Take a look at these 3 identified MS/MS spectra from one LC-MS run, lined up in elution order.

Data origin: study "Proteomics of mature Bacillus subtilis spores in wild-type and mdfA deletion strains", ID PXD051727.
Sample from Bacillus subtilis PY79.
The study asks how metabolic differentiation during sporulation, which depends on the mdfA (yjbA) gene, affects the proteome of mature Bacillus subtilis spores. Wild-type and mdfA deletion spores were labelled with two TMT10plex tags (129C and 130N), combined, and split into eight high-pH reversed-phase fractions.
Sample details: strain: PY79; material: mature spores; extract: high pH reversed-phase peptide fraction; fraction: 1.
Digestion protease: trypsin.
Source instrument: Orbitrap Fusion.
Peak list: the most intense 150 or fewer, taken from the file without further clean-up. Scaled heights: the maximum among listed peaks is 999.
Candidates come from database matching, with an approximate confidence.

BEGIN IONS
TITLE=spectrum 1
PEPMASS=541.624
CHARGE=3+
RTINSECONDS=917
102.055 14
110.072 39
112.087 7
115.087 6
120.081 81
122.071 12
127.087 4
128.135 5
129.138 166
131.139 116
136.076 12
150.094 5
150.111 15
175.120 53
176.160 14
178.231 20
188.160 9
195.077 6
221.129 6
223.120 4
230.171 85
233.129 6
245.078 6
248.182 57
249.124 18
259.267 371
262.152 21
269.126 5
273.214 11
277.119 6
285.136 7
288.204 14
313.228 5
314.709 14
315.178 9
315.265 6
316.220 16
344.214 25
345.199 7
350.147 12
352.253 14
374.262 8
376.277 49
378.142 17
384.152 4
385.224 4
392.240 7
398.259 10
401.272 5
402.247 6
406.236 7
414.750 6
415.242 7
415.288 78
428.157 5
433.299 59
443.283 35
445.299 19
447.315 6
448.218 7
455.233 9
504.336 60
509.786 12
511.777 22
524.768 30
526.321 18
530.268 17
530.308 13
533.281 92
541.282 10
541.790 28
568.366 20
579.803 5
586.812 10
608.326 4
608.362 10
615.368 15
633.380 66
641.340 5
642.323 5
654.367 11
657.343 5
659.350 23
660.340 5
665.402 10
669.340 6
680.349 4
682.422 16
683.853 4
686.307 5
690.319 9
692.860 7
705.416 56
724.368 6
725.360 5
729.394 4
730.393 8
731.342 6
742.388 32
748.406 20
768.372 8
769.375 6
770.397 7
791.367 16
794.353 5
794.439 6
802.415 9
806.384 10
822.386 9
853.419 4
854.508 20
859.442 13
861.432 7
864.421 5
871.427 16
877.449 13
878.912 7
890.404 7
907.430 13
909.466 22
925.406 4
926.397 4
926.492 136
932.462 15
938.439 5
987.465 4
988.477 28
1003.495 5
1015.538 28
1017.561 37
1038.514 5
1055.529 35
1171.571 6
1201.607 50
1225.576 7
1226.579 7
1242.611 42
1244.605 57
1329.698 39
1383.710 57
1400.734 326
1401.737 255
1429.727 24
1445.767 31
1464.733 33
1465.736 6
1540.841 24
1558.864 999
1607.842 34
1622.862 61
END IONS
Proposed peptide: [TMT6plex]-NVM[Oxidation]REDEAGK[TMT6plex], probability 0.90
Modified residues: a TMT 6/10/11-plex tag on the N-terminus, oxidation on M3 and a TMT 6/10/11-plex tag on K10; Monoisotopic mass: 1621.8500 Da; Bond coverage: 8 of 9; Stretches of unproven order: M3-R4
Identified fragments:
imm. E	102.055
imm. R-NH3	112.087
reporter	128.135
reporter	129.138
reporter	131.139
cleaved tag	230.171
a1	316.220
b1	344.214
y1	376.277
a2	415.288
y2	433.299
b2	443.283
y3	504.336
b3-CH4SO	526.321
y4-H2O	615.368
y4	633.380
b4-CH4SO	682.422
b4-NH3	729.394
y5-H2O	730.393
y5	748.406
y6-H2O	859.442
y6	877.449
b6-CH4SO	926.492
y7-H2O	1015.538
b7-CH4SO	1055.529
p	1622.862

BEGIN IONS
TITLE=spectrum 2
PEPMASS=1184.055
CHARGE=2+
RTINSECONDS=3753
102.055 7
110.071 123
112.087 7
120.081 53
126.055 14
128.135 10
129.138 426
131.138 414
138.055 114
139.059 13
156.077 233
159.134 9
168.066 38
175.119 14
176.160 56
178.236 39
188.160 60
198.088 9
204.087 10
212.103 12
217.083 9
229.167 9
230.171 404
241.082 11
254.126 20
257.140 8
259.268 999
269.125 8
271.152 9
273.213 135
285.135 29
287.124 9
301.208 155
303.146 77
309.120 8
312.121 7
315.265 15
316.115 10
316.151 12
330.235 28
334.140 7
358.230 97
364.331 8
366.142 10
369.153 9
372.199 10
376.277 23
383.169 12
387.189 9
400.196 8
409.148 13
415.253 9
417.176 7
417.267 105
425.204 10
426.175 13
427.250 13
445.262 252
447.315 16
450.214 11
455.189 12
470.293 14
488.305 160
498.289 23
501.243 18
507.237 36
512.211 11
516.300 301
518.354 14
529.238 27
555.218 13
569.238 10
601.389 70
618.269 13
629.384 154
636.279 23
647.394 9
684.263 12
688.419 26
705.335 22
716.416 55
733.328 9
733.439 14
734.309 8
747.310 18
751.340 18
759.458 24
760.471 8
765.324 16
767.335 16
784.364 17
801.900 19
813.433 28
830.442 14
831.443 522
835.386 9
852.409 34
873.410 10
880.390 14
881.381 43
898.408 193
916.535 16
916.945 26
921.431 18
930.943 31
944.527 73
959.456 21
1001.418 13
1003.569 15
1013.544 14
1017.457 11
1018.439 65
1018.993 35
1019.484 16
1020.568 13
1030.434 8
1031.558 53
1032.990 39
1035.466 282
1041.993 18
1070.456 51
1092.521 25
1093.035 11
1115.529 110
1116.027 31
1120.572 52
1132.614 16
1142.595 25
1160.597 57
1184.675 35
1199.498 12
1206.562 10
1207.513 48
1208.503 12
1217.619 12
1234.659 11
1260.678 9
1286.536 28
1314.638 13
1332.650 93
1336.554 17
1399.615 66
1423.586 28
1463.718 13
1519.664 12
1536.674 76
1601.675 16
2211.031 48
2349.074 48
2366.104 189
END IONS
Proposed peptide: [TMT6plex]-AGSALSDISEGDNREEGFFH, probability 0.99
Modified residues: a TMT 6/10/11-plex tag on the N-terminus; Monoisotopic mass: 2366.0978 Da; Bond coverage: 19 of 19; Stretches of unproven order: none
Identified fragments:
imm. E	102.055
imm. H	110.071
imm. R-NH3	112.087
imm. F	120.081
reporter	128.135
reporter	129.138
reporter	131.138
y1	156.077
SE internal	217.083
cleaved tag	230.171
NR internal	271.152
a1	273.213
y2-H2O	285.135
b1	301.208
y2	303.146
EEG internal	316.115
LSD internal	316.151
a2	330.235
EGF internal	334.140
b2	358.230
ALSD internal	387.189
NRE internal	400.196
a3	417.267
b3-H2O	427.250
b3	445.262
y3	450.214
a4	488.305
b4-H2O	498.289
y4	507.237
b4	516.300
NREE internal	529.238
a5	601.389
y5-H2O	618.269
b5	629.384
y5	636.279
a6	688.419
b6	716.416
y6-H2O	747.310
y6	765.324
b14^2	801.900
b7-H2O	813.433
b7	831.443
a8	916.535
y7	921.431
b16^2	930.943
b8	944.527
b17^2	959.456
a9	1003.569
b9-H2O	1013.544
y8-H2O	1017.457
y8-NH3	1018.439
b9	1031.558
b18^2	1032.990
y8	1035.466
a10	1132.614
b10-H2O	1142.595
b10	1160.597
y10	1207.513
b11	1217.619
b12-H2O	1314.638
b12	1332.650
y11	1336.554
y12	1423.586
y13	1536.674

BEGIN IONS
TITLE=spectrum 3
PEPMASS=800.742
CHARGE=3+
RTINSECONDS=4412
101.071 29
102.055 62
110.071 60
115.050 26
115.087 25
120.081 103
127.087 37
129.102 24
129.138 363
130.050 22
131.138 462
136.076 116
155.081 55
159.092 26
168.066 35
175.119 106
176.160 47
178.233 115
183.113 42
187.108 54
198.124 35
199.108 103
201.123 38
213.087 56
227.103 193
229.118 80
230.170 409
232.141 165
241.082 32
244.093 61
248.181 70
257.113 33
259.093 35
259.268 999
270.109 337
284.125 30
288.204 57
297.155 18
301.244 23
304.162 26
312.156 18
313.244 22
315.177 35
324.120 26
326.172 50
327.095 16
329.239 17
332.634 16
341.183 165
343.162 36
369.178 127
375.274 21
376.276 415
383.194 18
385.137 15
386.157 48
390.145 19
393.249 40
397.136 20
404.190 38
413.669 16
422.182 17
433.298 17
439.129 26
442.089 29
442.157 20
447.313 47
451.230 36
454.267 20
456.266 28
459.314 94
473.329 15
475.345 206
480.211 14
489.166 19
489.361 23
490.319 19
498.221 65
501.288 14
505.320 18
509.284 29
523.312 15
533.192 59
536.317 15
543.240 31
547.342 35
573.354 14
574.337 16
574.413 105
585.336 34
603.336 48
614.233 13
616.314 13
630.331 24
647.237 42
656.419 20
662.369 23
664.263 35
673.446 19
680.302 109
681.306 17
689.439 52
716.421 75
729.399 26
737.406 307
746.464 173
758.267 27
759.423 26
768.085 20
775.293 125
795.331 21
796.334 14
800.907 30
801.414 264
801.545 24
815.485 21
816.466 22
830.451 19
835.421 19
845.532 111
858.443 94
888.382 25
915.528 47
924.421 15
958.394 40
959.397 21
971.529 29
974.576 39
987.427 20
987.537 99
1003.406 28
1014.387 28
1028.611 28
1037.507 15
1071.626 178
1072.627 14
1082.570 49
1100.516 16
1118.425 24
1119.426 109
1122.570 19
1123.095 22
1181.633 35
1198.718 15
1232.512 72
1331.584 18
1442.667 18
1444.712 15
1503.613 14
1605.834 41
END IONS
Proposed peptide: [Acetyl]-TEEMNQIDVQVPEVGDVVK[TMT6plex], probability 0.99
Modified residues: acetylation on the N-terminus and a TMT 6/10/11-plex tag on K19; Monoisotopic mass: 2399.2093 Da; Bond coverage: 13 of 18; Stretches of unproven order: T1-M4, V9-V11
Identified fragments:
imm. Q	101.071
imm. E	102.055
reporter	129.138
reporter	131.138
cleaved tag	230.170
VPE internal	326.172
DVQ internal	343.162
y1	376.276
PEVG internal	383.194
y2	475.345
PEVGD internal	498.221
b4	533.192
y8^2	536.317
y3	574.413
b5	647.237
y4	689.439
y5	746.464
b6-NH3	758.267
b6	775.293
y6	845.532
b7	888.382
y7	974.576
b8	1003.406
y8	1071.626
y8 13C	1072.627